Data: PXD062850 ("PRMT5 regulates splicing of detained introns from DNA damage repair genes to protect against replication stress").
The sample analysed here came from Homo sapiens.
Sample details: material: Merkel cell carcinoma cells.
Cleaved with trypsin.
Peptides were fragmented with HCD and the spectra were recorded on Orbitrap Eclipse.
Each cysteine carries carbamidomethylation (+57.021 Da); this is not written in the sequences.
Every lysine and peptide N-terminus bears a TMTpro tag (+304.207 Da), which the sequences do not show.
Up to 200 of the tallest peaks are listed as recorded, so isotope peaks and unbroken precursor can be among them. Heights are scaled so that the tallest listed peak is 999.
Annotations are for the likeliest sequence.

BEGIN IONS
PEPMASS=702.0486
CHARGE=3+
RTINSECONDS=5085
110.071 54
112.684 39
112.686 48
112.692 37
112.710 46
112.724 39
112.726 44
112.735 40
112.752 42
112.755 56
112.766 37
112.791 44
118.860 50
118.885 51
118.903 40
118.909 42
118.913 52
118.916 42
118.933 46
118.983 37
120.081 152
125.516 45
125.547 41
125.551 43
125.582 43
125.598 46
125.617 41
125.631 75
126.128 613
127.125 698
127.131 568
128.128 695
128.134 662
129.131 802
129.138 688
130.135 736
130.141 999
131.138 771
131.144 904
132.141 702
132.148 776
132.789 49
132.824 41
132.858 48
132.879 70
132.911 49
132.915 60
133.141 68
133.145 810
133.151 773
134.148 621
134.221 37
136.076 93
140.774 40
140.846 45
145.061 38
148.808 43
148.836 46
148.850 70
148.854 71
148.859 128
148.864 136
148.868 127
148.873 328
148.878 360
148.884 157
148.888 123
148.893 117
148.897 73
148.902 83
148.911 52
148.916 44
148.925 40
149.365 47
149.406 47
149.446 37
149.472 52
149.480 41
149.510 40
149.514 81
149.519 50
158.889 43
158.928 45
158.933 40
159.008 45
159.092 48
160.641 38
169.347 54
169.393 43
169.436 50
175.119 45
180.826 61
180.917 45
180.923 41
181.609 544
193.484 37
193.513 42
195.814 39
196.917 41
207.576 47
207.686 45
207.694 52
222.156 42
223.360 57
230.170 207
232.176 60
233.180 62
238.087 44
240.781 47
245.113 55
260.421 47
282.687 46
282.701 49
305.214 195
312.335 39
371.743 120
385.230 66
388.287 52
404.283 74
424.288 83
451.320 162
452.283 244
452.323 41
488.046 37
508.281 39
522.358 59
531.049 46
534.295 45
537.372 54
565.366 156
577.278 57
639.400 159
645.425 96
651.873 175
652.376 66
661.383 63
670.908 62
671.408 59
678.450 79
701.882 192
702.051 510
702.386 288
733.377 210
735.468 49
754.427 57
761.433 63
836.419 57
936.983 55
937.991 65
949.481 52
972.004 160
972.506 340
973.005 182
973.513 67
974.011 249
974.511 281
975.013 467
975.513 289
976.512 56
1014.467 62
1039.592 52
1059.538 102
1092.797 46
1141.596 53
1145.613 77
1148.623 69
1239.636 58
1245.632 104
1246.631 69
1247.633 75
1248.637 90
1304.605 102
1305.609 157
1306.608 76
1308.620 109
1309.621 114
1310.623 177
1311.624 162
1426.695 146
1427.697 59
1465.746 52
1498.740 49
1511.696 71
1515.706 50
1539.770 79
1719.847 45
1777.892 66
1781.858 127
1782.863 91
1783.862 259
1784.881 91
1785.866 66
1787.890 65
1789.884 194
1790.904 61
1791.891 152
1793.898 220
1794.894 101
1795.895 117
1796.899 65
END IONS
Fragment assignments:
* 451.320 = y1
* 639.400 = y3
* 1059.538 = y6
* 1426.695 = y9
* 1539.770 = y10
* 452.283 = b1
* 565.366 = b2
* 678.450 = b3
* 735.468 = b4
* 1465.746 = b9
* 424.288 = a1
* 537.372 = a2
* 702.051 = p³⁺
* 120.081 = F immonium
* 136.076 = Y immonium
* 159.092 = W immonium
* 305.214 = tag ion
* 126.128 = tag reporter
* 127.125 = tag reporter
* 127.131 = tag reporter
* 128.128 = tag reporter
* 128.134 = tag reporter
* 129.131 = tag reporter
* 129.138 = tag reporter
* 130.135 = tag reporter
* 130.141 = tag reporter
* 131.138 = tag reporter
* 131.144 = tag reporter
* 132.141 = tag reporter
* 132.148 = tag reporter
* 133.141 = tag reporter
* 133.145 = tag reporter
* 133.151 = tag reporter
* 134.148 = tag reporter
* 452.323 = y1 isotope
* 702.386 = p³⁺ isotope
* 1427.697 = y9 isotope
First choice: FLLGYFPWDSTK with a sodium ion in place of a proton (+21.982 Da) (unlocalised), probability 40%
Precursor neutral mass: 2103.124 Da